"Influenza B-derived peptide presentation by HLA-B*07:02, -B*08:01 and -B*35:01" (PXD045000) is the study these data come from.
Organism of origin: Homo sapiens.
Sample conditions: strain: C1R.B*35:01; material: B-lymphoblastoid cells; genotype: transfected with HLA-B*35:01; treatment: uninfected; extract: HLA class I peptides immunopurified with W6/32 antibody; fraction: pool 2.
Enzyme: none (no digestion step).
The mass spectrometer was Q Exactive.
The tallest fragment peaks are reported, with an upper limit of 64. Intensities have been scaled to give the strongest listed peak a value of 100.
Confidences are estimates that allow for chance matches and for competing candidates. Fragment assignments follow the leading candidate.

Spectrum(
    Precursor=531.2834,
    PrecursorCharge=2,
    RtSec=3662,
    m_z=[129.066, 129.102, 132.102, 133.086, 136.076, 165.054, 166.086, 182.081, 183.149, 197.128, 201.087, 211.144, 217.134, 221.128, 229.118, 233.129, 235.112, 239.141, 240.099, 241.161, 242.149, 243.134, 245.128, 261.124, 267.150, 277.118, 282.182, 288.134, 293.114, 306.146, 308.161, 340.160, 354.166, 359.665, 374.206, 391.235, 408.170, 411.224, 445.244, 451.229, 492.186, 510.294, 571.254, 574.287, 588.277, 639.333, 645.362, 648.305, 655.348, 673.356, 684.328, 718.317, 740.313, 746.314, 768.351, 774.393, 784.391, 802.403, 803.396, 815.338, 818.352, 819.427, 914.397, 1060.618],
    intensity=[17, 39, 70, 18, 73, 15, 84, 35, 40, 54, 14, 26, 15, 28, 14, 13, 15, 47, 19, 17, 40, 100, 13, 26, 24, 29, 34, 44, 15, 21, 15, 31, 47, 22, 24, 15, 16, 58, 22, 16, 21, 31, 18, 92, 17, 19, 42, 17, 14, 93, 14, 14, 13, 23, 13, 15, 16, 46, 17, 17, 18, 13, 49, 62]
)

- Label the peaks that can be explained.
  132.10,y1
261.12,b2
374.21,b3
445.24,b4
574.29,b5
673.36,b6
802.40,b7
242.15,y2-H2O
243.13,y2-NH3
655.35,b6-H2O
784.39,b7-H2O
233.13,a2
645.36,a6
282.18,internal PIA
411.22,internal PIAE
510.29,internal PIAEV
639.33,internal PIAEVE
136.08,imm Y

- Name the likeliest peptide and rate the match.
  1) YPIAEVEQL 0.98

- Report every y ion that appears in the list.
  y1.

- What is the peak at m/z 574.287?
  What appears at m/z 574.287 is b5, namely the first 5 residues (YPIAE), charge 1+.

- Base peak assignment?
  Ion: y2-NH3. m/z: 243.134. Corresponds to the last 2 residues (QL), charge 1+ after loss of ammonia.

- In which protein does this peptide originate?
  Lon protease homolog 2, peroxisomal (LONP2, Q86WA8), residues 119 to 127.